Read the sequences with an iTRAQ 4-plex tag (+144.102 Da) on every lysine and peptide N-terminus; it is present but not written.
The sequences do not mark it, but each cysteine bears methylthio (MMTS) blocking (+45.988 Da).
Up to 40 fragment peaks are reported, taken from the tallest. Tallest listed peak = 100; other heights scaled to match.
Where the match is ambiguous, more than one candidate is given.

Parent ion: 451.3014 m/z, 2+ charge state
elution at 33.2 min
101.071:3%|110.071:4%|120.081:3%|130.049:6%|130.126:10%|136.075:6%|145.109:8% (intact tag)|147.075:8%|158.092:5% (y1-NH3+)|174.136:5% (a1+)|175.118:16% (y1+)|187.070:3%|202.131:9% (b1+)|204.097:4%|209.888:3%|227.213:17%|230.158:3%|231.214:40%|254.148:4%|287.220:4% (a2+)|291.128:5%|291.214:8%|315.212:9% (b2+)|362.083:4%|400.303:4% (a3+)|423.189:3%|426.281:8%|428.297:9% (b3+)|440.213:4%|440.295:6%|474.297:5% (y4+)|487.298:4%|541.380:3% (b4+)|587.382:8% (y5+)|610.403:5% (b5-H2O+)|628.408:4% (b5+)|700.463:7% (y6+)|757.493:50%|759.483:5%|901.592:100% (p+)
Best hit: GLILSVR - 0.98
Precursor error: +0.5 ppm | Explained intensity: 49% | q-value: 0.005 | Precursor neutral mass: 900.588 Da

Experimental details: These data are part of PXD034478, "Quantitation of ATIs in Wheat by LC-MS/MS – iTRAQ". Species listed for the study: Triticum aestivum and Triticum turgidum subsp. durum. Flour extracted with 50% 1-propanol/Tris/DTT (total extractable protein), acetone precipitation, trypsin digestion, iTRAQ 4-plex labelling, high-pH RP fractionation into 12 fractions, nanoLC on PepMap C18 with Q Exactive HF DDA. Conditions of this sample: material: wholemeal flour (grain); extract: total extractable protein (50% 1-propanol, Tris-HCl, DTT), tryptic peptides; itraq mix: control cultivar (114, 116) and ATI-silenced line (115, 117). The enzyme used for digestion was trypsin. Spectrometer: Q Exactive HF.